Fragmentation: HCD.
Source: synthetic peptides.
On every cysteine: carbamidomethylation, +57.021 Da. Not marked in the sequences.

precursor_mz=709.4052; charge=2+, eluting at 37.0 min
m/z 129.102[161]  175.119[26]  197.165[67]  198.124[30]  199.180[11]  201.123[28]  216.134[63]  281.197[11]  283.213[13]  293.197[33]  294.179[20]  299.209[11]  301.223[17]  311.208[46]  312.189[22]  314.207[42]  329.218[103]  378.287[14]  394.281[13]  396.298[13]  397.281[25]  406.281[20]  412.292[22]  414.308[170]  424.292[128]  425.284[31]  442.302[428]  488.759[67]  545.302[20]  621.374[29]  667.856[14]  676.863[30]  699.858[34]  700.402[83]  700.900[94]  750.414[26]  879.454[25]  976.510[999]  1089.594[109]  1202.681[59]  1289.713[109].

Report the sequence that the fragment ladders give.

Precursor m/z 709.4052 at 2+ works out to 1416.796 Da neutral mass.

Beginning at water plus a proton (19.018), read the y ions from the C-terminus:
y1 175.119: +156.101 = R
y? 621.374: +446.255 = a gap (residues unknown)
y? 750.414: +129.040 = E
y? 879.454: +129.040 = E
y? 976.510: +97.056 = P
y? 1089.594: +113.084 = L/I
y? 1202.681: +113.087 = L/I
y? 1289.713: +87.032 = S
How far from the last y ion to MH+? 128.09 = K

b ladder, starting at 1.007 for a proton, read from the N-terminus:
b2 216.134: +215.127 = a gap (could be K + S, in either order)
b3 329.218: +113.084 = L/I
b4 442.302: +113.084 = L/I

Combined: KSLLPEE{446.255}R. These steps give only the mass of each gap. Read L as L or I.

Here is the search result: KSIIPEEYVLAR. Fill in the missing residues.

446.255 = YVLA (calculated 446.253)
The whole peptide comes to 1416.798 Da, against 1416.796 measured.

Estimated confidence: 0.99
Peak identities:
175.119	y1
621.374	y5
750.414	y6
879.454	y7
976.510	y8
488.759	y8(2+)
1089.594	y9
545.302	y9(2+)
1202.681	y10
1289.713	y11
216.134	b2
329.218	b3
442.302	b4
198.124	b2-18
311.208	b3-18
312.189	b3-17
424.292	b4-18
301.223	a3
414.308	a4
700.402	prec-18(2+)
201.123	int(SI)
314.207	int(SII)
700.900	prec-18(2+) 13C